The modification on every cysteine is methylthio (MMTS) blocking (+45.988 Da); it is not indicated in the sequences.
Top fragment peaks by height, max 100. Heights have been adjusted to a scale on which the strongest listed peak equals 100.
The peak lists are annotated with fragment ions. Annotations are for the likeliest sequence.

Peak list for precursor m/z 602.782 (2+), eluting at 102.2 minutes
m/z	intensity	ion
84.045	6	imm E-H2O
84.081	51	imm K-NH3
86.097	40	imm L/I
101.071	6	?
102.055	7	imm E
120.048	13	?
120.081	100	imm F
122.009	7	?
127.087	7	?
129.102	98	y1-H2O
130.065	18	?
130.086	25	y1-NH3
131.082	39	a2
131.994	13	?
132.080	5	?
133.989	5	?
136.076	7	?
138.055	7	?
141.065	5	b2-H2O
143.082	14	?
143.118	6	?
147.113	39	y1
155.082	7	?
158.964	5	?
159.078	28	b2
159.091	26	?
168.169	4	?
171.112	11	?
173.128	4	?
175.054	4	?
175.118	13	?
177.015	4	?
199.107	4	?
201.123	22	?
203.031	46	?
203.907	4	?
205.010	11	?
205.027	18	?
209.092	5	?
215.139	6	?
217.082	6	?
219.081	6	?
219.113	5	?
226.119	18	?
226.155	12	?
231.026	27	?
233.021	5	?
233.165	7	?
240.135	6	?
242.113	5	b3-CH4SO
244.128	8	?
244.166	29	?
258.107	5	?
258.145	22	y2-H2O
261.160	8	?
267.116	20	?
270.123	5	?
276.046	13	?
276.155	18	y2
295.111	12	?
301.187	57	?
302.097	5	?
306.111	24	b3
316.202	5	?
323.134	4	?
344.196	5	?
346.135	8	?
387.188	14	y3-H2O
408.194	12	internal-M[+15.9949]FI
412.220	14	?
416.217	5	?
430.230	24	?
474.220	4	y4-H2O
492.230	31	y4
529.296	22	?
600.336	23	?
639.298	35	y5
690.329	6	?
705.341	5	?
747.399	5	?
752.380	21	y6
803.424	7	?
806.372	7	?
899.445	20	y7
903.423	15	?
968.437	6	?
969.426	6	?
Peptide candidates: {"SAM[+15.9949]FIFSEEK": 0.99}
Formula: C54H81N11O18S | Explained intensity: 47% | Protein: Nucleolar transcription factor 1 (UBTF, P17480) | Residues: 412-421 | Species: Homo sapiens | Termini: one end was not made by the enzyme | Residues whose order the peaks leave open: S1-A2, S7-E8

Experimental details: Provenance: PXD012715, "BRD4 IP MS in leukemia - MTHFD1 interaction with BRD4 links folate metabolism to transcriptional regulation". The sample originates from Homo sapiens. Cleavage enzyme: trypsin. The peptide ions were fragmented by HCD; the mass spectrometer was Q Exactive.